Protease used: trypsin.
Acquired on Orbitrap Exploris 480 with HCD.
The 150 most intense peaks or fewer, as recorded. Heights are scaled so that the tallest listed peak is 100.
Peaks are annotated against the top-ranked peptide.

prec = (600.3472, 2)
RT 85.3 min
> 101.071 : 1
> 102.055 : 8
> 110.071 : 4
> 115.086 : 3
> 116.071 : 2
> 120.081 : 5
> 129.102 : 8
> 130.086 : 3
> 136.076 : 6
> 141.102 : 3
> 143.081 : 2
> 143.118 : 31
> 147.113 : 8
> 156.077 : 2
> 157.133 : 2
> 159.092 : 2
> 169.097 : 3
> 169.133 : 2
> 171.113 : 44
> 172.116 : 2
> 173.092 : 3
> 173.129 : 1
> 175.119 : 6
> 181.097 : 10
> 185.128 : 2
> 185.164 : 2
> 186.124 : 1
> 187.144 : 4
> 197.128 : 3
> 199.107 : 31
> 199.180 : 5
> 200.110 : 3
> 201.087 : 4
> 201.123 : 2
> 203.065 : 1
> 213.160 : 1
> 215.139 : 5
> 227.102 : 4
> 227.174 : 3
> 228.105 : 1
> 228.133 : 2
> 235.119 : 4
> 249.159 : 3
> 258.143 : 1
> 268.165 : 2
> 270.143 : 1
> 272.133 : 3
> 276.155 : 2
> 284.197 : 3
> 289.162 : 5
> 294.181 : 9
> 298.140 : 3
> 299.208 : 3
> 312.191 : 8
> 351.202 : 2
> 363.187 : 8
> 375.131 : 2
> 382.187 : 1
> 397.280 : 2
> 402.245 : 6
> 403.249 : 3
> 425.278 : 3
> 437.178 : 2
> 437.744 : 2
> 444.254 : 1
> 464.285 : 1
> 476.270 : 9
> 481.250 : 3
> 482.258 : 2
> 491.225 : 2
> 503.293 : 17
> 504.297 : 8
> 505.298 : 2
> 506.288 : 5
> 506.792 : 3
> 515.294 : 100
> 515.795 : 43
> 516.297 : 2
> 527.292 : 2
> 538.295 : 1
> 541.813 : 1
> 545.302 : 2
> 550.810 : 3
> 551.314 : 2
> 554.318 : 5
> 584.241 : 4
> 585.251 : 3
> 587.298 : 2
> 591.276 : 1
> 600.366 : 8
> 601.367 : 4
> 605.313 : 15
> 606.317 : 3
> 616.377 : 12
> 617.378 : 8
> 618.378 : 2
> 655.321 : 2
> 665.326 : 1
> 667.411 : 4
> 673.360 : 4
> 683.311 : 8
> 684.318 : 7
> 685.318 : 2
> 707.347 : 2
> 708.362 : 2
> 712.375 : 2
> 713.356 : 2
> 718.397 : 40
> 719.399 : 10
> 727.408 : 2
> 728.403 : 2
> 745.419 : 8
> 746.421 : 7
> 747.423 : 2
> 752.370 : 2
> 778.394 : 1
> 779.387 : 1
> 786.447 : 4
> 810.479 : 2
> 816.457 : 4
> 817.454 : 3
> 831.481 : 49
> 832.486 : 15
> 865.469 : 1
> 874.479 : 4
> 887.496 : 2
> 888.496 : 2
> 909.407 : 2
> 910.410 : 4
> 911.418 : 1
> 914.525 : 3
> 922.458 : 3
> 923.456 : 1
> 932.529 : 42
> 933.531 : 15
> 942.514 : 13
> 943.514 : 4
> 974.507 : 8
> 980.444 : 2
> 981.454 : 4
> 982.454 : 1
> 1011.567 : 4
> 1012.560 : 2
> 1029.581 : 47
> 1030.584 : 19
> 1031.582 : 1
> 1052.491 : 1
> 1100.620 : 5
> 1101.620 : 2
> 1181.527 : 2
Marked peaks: 147.113 y1+ +K, 276.155 y2+ +E, 363.187 y3+ +S, 476.270 y4+ +L, 605.313 y5+ +E, 718.397 y6+ +L, 831.481 y7+ +I, 932.529 y8+ +T, 1029.581 y9+ +P, 515.294 y9++, 1100.620 y10+ +A, 550.810 y10++, 171.113 b2+ +VA, 268.165 b3+ +P, 129.102 y1-H2O+, 130.086 y1-NH3+, 258.143 y2-H2O+, 587.298 y5-H2O+, 914.525 y8-H2O+, 1011.567 y9-H2O+, 506.288 y9-H2O++, 541.813 y10-H2O++, 351.202 b4-H2O+, 464.285 b5-H2O+, 143.118 a2+, 141.102 internal AP-CO, 169.097 internal AP, 173.129 internal LS-CO, 181.097 internal PT-H2O, 187.144 internal TI-CO, 197.128 internal TI-H2O, 199.107 internal PT, 199.180 internal IL-CO, 201.123 internal LS, 215.139 internal TI, 227.174 internal IL, 270.143 internal APT, 294.181 internal PTI-H2O, 312.191 internal PTI, 425.278 internal PTIL, 554.318 internal PTILE, 102.055 imm. E, 172.116 b2+ 13C, 200.110 internal PT 13C, 506.792 y9-H2O++ 13C, 515.795 y9++ 13C, 516.297 y9++ 13C2, 551.314 y10++ 13C, 606.317 y5+ 13C, 719.399 y6+ 13C, 832.486 y7+ 13C, 933.531 y8+ 13C, 1030.584 y9+ 13C, 1031.582 y9+ 13C2, 1101.620 y10+ 13C
Ranking:
1. VAPTILELSEK - very high, 99%
Mods: none; Mass error: -0.9 ppm; Bonds covered: 10 of 10; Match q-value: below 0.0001; Precursor neutral mass: 1198.680 Da; Stretches of unproven order: none
Another precursor seems to contribute: SDPHFVPEAAELTINR (3+, m/z 599.30): 175.119 y1+, 203.065 b2+, 289.162 y2+, 402.245 y3+, 437.178 b4+, 503.293 y4+, 616.377 y5+, 683.311 b6+, 745.419 y6+, 816.457 y7+, 887.496 y8+, 909.407 b8+, 980.444 b9+